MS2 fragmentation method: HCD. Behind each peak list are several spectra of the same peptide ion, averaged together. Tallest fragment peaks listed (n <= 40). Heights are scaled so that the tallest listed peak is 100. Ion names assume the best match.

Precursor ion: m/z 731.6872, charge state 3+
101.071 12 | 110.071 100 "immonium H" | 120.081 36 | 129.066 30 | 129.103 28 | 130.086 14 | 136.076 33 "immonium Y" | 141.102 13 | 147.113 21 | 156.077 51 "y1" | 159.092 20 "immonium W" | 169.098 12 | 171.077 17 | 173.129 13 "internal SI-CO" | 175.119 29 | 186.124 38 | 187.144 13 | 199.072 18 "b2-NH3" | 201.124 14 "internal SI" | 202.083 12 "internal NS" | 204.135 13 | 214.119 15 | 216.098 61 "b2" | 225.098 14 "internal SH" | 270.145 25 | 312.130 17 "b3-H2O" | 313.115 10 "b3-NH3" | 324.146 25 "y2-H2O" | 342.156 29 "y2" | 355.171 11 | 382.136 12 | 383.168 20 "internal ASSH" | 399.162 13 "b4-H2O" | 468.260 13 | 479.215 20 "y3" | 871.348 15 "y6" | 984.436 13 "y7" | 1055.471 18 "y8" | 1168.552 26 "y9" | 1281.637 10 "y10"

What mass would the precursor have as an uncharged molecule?
M = (m/z − 1.00728) × 3 = 2192.040 Da.

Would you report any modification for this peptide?
No modifications to list.

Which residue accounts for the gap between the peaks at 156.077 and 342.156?
The gap amounts to 186.079; the matching residue is tryptophan (W) at residue mass 186.079.

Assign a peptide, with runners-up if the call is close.
TNNSIASSHILALNYDHWH
Confidence: 99%

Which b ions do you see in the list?
b2.

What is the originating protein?
Nucleoside-specific channel-forming protein Tsx (tsx, P0A927), residues 232 to 250.

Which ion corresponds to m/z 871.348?
That's y6 at m/z 871.348, in other words the last 6 residues (NYDHWH), charge 1+.

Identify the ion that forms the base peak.
You are looking at immonium H at m/z 110.071, which corresponds to the immonium ion of histidine.